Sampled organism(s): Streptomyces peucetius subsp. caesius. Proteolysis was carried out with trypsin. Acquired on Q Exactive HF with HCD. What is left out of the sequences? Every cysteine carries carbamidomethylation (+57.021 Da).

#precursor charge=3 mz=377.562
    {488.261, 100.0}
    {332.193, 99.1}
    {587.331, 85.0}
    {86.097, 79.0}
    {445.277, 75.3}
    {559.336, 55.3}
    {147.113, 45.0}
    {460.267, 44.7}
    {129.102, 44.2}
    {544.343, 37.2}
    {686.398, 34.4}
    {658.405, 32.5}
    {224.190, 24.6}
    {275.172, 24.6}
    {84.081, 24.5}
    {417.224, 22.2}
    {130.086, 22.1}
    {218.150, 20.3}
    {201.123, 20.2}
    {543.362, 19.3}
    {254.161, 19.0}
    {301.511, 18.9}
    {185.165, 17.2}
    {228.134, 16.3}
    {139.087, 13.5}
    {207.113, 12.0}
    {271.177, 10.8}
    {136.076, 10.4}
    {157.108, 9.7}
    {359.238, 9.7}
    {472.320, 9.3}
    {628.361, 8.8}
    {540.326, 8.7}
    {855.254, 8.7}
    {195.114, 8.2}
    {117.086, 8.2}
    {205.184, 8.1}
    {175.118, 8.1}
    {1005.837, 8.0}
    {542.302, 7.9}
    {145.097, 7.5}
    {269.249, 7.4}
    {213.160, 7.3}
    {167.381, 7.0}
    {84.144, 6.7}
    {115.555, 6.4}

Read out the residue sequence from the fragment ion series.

At charge 3+, a precursor m/z of 377.562 gives a neutral mass of 1129.664 Da.

The y series goes from the C-terminus, and its starting value is water plus a proton (19.018):
y1 147.113: +128.095 = K
y2 218.150: +71.037 = A
y3 275.172: +57.022 = G
y4 332.193: +57.021 = G
y5 445.277: +113.084 = L/I
y6 544.343: +99.066 = V
Beyond the last y ion, up to the whole peptide (MH+): 586.33 = a stretch of undetermined residues

b series (read from the N-terminus; start 1.007, a proton):
b2 254.161: +253.154 = possibly P + R (order not shown)
b3 417.224: +163.063 = Y
b4 488.261: +71.037 = A
b5 587.331: +99.070 = V
b6 686.398: +99.067 = V

That gives [253.154 Da]YAVVLGGAK; these steps do not settle the rest. L is written for L/I.

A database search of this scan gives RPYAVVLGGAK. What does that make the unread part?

253.154 = RP (calculated 253.154)
The peptide's calculated mass is 1129.661 Da.

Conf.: very strong
Ions assigned:
ion	m/z
imm. K-NH3	84.081
imm. L/I	86.097
y1-H2O+	129.102
y1-NH3+	130.086
imm. Y	136.076
y1+	147.113
VL-CO internal	185.165
y2-NH3+	201.123
VL internal	213.160
y2+	218.150
LGG internal	228.134
b2+	254.161
y3+	275.172
y4+	332.193
b3+	417.224
y5+	445.277
a4+	460.267
b4+	488.261
y6+	544.343
a5+	559.336
b5+	587.331
a6+	658.405
b6+	686.398